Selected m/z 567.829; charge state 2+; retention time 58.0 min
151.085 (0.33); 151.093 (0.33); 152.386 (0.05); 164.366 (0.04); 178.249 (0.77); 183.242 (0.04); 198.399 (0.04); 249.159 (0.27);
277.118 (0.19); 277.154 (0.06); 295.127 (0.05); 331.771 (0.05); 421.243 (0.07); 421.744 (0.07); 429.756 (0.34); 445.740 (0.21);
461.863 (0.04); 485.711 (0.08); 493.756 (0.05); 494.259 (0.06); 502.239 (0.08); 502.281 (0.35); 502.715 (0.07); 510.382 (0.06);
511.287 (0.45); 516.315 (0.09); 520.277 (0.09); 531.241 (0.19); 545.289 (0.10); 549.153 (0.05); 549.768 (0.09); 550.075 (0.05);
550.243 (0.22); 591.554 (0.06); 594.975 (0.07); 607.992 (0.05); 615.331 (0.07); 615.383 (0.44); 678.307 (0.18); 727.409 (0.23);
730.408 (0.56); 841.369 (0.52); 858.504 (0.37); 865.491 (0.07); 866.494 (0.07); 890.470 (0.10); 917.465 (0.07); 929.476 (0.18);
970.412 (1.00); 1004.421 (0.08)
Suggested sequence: LYKDVRDLL (99%)
Modifications: none
Molecular formula: C52H87N13O15
Calculated mass: 1133.6445 Da
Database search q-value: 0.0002
Protein: tRNA endonuclease ANKZF1 (ANKZF1, Q9H8Y5)
Order not shown by the fragments: R6-D7
Fragment matches:
151.085 (0.33) <?>; 151.093 (0.33) <?>; 152.386 (0.05) <?>; 164.366 (0.04) <?>; 178.249 (0.77) <?>; 183.242 (0.04) <?>; 198.399 (0.04) <?>; 249.159 (0.27) <a2>;
277.118 (0.19) <?>; 277.154 (0.06) <b2>; 295.127 (0.05) <?>; 331.771 (0.05) <?>; 421.243 (0.07) <y7-17^2+>; 421.744 (0.07) <y7-17^2+ isotope>; 429.756 (0.34) <y7^2+>; 445.740 (0.21) <b7^2+>;
461.863 (0.04) <?>; 485.711 (0.08) <?>; 493.756 (0.05) <?>; 494.259 (0.06) <?>; 502.239 (0.08) <?>; 502.281 (0.35) <b8^2+>; 502.715 (0.07) <?>; 510.382 (0.06) <?>;
511.287 (0.45) <y8^2+>; 516.315 (0.09) <y4>; 520.277 (0.09) <b4>; 531.241 (0.19) <?>; 545.289 (0.10) <?>; 549.153 (0.05) <?>; 549.768 (0.09) <?>; 550.075 (0.05) <?>;
550.243 (0.22) <?>; 591.554 (0.06) <?>; 594.975 (0.07) <?>; 607.992 (0.05) <?>; 615.331 (0.07) <?>; 615.383 (0.44) <y5>; 678.307 (0.18) <?>; 727.409 (0.23) <?>;
730.408 (0.56) <y6>; 841.369 (0.52) <?>; 858.504 (0.37) <y7>; 865.491 (0.07) <?>; 866.494 (0.07) <?>; 890.470 (0.10) <b7>; 917.465 (0.07) <?>; 929.476 (0.18) <?>;
970.412 (1.00) <?>; 1004.421 (0.08) <?>

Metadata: Sample organism: Homo sapiens. Experimental condition: material: CD34-enriched hematopoietic progenitor cells from mobilized blood; clinical group: benign (no hematological malignancy); extract: HLA class I peptides (W6/32 immunoaffinity); method: nano-LC-MS/MS, Orbitrap Fusion Lumos, CID, positive. The spectra come from peptides that were not subjected to protease digestion. Fragmentation used: CID.